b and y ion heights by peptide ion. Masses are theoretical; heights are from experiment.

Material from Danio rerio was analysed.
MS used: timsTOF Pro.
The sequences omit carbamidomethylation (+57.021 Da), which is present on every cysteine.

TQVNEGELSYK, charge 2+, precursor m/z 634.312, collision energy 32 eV
BEGIN PEAKS
230.114;0.65 = b2
310.176;0.57 = y2
329.182;0.70 = b3
397.208;1.00 = y3
510.292;0.38 = y4
572.267;0.36 = b5
639.335;0.28 = y5
696.356;0.34 = y6
825.399;0.36 = y7
871.416;0.33 = b8
939.442;0.71 = y8
958.448;0.17 = b9
1038.510;0.50 = y9
END PEAKS

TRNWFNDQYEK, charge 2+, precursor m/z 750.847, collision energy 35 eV
BEGIN PEAKS
258.156;0.23 = b2
372.199;0.39 = b3
439.219;0.13 = y3
558.278;0.19 = b4
567.277;1.00 = y4
705.347;0.36 = b5
796.347;0.11 = y6
819.390;0.70 = b6
934.417;0.08 = b7
943.416;0.08 = y7
1062.475;0.39 = b8
1225.538;0.45 = b9
1243.538;0.18 = y9
END PEAKS

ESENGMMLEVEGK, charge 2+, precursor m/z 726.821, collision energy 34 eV
BEGIN PEAKS
217.082;0.41 = b2
333.177;0.67 = y3
346.124;0.38 = b3
432.245;0.68 = y4
460.167;0.32 = b4
517.189;0.61 = b5
561.288;0.48 = y5
648.229;0.36 = b6
674.372;1.00 = y6
779.270;0.10 = b7
805.412;0.77 = y7
892.354;0.19 = b8
936.453;0.37 = y8
993.474;0.18 = y9
1021.396;0.59 = b9
1107.517;0.11 = y10
1120.465;0.24 = b10
1236.560;0.22 = y11
END PEAKS

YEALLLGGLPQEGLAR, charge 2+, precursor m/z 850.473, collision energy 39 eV
BEGIN PEAKS
246.156;0.01 = y2
293.113;0.14 = b2
359.240;0.01 = y3
364.150;0.52 = b3
416.262;0.05 = y4
477.234;0.27 = b4
545.304;0.05 = y5
590.318;0.29 = b5
673.363;0.03 = y6
703.403;0.17 = b6
760.424;0.06 = b7
770.416;0.52 = y7
817.445;0.12 = b8
883.500;0.10 = y8
930.529;0.08 = b9
940.521;0.25 = y9
997.543;1.00 = y10
1027.582;0.01 = b10
1110.627;0.41 = y11
1155.641;0.01 = b11
1223.711;0.10 = y12
1284.683;0.01 = b12
1336.795;0.02 = y13
1407.832;0.02 = y14
1454.789;0.01 = b14
1536.874;0.01 = y15
END PEAKS

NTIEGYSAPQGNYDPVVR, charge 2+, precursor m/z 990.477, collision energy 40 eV
BEGIN PEAKS
216.098;0.53 = b2
274.187;0.26 = y2
329.182;0.42 = b3
373.256;0.28 = y3
458.225;0.76 = b4
470.309;1.00 = y4
515.246;0.24 = b5
585.336;0.30 = y5
678.309;0.49 = b6
748.399;0.22 = y6
765.341;0.55 = b7
836.378;0.29 = b8
862.442;0.22 = y7
919.463;0.41 = y8
1061.490;0.10 = b10
1144.575;0.13 = y10
1215.612;0.10 = y11
1302.644;0.34 = y12
1651.771;0.35 = y15
END PEAKS